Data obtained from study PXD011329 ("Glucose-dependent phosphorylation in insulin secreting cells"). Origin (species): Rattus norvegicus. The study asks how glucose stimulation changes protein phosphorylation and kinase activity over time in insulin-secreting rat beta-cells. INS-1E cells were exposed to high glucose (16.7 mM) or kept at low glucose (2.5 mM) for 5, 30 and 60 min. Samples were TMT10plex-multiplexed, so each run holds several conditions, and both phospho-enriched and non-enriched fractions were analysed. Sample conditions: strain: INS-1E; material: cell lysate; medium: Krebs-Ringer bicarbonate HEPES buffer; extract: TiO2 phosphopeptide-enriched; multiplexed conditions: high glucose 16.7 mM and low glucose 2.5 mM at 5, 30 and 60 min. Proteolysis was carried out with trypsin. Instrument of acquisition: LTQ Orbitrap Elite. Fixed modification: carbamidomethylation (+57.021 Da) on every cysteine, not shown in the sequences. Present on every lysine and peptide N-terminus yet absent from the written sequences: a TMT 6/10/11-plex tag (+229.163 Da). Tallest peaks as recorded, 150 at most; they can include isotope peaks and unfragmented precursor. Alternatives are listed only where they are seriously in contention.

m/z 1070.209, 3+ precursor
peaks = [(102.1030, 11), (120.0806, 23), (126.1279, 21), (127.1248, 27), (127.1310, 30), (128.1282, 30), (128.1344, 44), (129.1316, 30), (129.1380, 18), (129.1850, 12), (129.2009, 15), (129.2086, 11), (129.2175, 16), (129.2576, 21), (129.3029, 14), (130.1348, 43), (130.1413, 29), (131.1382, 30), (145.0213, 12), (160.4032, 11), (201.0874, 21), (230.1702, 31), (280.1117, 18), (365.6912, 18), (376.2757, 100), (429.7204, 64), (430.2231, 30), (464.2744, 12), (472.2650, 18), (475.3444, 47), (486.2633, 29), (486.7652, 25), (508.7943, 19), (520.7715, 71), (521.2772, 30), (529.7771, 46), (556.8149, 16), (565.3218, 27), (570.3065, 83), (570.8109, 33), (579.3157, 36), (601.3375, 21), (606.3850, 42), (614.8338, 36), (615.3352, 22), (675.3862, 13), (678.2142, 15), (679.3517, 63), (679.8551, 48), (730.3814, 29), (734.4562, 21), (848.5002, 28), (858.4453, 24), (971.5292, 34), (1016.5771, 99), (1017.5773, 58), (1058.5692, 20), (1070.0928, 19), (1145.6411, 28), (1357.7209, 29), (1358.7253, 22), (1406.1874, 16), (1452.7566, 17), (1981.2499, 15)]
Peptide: AYHEQLSVAEITNACFEPANQMVK
Est. probability: 0.99
Could also be: none found
Modified residues: only the fixed ones | Elemental formula: C135[13C]8H224N34[15N]2O43S2 | Backbone bonds with an ion: 16 of 23 | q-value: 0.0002 | Measured neutral mass: 3207.605 Da | Stretches of unproven order: A1-Y2, I11-F16, P18-A19
Fragment annotation: y(1) (376.2757) | y(2) (475.3444) | y(3) (606.3850) | y(4) (734.4562) | y(5) (848.5002) | y(7) (1016.5771) | y(7)^2+ (508.7943) | y(8) (1145.6411) | b(2) (464.2744) | b(3) (601.3375) | b(4) (730.3814) | b(4)^2+ (365.6912) | b(5) (858.4453) | b(5)^2+ (429.7204) | b(6) (971.5292) | b(6)^2+ (486.2633) | b(7) (1058.5692) | b(7)^2+ (529.7771) | b(8)^2+ (579.3157) | b(9)^2+ (614.8338) | b(10) (1357.7209) | b(10)^2+ (679.3517) | b(7)-18^2+ (520.7715) | b(8)-18^2+ (570.3065) | b(11)-18 (1452.7566) | int AE (201.0874) | imm. F (120.0806) | cleaved tag (230.1702) | reporter ion (126.1279) | reporter ion (127.1248) | reporter ion (127.1310) | reporter ion (128.1282) | reporter ion (128.1344) | reporter ion (129.1316) | reporter ion (129.1380) | reporter ion (130.1348) | reporter ion (130.1413) | reporter ion (131.1382) | b(5)^2+ 13C (430.2231) | b(6)^2+ 13C (486.7652) | b(7)-18^2+ 13C (521.2772) | b(8)-18^2+ 13C (570.8109) | b(9)^2+ 13C (615.3352) | b(10)^2+ 13C (679.8551) | y(7) 13C (1017.5773) | b(10) 13C (1358.7253)